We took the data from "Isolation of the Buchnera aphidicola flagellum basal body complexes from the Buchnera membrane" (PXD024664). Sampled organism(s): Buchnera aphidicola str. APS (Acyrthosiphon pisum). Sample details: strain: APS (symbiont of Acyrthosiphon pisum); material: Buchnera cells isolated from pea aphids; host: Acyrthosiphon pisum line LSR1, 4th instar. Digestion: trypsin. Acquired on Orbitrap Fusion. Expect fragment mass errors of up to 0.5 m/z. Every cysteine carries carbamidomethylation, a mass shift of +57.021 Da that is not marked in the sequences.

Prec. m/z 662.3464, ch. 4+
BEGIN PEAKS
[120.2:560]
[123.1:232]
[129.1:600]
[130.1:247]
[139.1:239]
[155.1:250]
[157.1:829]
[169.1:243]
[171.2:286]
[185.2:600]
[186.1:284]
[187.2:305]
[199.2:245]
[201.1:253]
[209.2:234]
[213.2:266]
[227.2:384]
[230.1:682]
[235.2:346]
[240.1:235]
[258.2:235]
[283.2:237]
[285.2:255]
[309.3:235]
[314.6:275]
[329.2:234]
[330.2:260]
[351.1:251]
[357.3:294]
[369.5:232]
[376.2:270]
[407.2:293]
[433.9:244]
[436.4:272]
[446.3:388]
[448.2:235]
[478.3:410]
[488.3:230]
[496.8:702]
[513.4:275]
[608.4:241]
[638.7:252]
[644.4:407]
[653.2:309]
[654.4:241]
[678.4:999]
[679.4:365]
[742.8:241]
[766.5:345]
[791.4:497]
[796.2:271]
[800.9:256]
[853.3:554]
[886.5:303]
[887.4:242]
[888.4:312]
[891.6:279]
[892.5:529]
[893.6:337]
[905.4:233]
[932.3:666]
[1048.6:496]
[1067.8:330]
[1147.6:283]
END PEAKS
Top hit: AITQVGTISANADEKVGSLIAEAMEK
Assignment confidence: 99%
Theoretical neutral mass: 2645.3582 Da | Matched intensity: 35% | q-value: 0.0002 | Protein match: Chaperonin GroEL (groEL, P25750) | Residues: 143-168 | Precursor neutral mass: 2645.356 Da | Order not shown by the fragments: A1-I2, T3-V5, G6-I8, A12-E14, G17-L19, A21-E22, M24-K26
Assignments:
| m/z | ion |
|---|---|
| 129.1 | y1-H2O |
| 185.2 | b2 |
| 258.2 | a3 or y2-H2O |
| 407.2 | y3 |
| 478.3 | y4 |
| 513.4 | b5 |
| 638.7 | y12 2+ |
| 678.4 | y6 |
| 679.4 | y6 isotope |
| 766.5 | b8-H2O |
| 791.4 | y7 |
| 796.2 | y15 2+ |
| 853.3 | y16 2+ |
| 888.4 | y17 2+ |
| 932.3 | y18 2+ |
| 1048.6 | y10 |
| 1067.8 | y21 2+ |
| 1147.6 | y11 |